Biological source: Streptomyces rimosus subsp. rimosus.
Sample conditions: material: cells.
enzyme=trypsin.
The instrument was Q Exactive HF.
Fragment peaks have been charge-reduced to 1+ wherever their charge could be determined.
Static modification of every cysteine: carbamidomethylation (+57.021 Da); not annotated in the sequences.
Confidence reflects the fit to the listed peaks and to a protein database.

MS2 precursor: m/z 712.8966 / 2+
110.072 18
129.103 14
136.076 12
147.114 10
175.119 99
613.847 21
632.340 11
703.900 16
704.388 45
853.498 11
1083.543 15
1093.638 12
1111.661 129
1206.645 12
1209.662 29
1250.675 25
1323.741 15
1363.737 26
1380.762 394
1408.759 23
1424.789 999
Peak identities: y1 +R (175.119), y9 (1111.661), y10^2 +D (613.847), y11 +P (1323.741), b11 (1250.675), y7-17 (853.498), y10-17 (1209.662), p-17^2 (704.388), p (1424.789)
Best match: TPDQLRPVTLER
Certainty: strong
Formula: C61H105N19O20
Theoretical neutral mass: 1423.7783 Da
Precursor mass error: +0.2 ppm
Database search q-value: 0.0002
Neutral mass: 1423.779 Da
Order not shown by the fragments: Q4-E11